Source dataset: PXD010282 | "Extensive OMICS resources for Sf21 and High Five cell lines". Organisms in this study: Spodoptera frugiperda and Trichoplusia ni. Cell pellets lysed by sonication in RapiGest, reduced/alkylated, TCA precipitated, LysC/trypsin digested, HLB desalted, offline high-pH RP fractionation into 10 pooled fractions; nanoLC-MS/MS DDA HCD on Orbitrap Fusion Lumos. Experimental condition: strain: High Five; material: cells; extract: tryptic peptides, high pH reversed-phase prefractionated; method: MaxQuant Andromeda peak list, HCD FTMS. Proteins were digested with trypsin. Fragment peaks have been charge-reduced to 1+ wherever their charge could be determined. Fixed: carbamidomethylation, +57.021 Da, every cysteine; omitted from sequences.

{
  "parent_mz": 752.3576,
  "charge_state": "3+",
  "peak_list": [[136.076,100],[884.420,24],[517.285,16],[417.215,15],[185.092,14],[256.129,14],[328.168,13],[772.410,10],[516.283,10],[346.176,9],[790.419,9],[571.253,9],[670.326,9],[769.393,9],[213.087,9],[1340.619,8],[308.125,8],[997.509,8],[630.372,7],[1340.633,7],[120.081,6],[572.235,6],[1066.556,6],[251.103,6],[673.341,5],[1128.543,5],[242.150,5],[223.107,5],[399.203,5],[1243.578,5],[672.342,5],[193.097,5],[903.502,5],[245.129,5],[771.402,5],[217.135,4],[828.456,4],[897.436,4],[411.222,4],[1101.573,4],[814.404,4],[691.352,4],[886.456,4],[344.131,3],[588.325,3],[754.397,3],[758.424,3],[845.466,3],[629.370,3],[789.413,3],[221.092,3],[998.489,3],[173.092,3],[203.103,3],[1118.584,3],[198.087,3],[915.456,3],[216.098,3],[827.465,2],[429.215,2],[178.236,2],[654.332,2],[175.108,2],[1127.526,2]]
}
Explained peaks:
y3 +YTK	411.222
y4 +C	571.253
y5 +V	670.326
y6 +V	769.393
y7 +D	884.420
y8 +I	997.509
y9 +M	1128.543
y10 +D	1243.578
y11 +P	1340.619
b8	814.404
b9 +T	915.456
b11 +PD	1127.526
b9-H2O	897.436
a2	173.092
int. PD-CO	185.092
int. QS-H2O	198.087
int. PD	213.087
int. QS	216.098
int. PDM	344.131
immonium Y	136.076
Putative peptide: EALDQSGITPDMIDVVCYTK
Estimated confidence: 0.99
Elemental formula: C96H155N23O35S2
Calculated monoisotopic mass: 2254.0497 Da
Precursor mass error: +0.5 ppm
Intensity explained: 48%
Bond coverage: 10 of 19